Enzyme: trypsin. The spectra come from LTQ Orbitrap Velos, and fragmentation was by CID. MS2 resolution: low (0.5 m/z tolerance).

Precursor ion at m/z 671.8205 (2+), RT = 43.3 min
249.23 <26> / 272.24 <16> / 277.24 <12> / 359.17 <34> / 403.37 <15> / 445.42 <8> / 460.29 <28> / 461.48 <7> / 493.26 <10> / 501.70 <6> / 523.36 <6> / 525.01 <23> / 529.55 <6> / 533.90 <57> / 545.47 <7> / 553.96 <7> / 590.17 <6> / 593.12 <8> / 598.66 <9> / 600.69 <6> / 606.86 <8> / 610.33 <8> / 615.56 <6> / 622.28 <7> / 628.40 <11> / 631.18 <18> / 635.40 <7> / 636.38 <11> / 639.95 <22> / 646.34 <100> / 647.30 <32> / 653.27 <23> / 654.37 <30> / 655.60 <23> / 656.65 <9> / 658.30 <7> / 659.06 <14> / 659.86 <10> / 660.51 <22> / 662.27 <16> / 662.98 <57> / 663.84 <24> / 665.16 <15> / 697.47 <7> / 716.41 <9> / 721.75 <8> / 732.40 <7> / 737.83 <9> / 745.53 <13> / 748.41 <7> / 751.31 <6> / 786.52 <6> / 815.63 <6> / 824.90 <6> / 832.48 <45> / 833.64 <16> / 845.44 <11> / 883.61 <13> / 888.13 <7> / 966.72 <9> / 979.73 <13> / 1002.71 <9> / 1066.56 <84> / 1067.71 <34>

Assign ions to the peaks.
{"a(2)": 249.23, "y(2)": 272.24, "b(2)": 277.24, "y(3)": 359.17, "y(4)": 460.29, "y(4) iso1": 461.48, "b(4)-H2O": 493.26, "y(9)^2+": 533.90, "y(5)-H2O": 628.40, "y(5)": 646.34, "y(5) iso1": 647.30, "parent-H2O^2+": 662.98, "b(6)": 697.47, "y(6)": 745.53, "y(7)": 832.48, "y(7) iso1": 833.64, "y(9)": 1066.56, "y(9) iso1": 1067.71}

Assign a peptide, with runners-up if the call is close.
{"YISM[Oxidation]SVWTSPR": "99%"}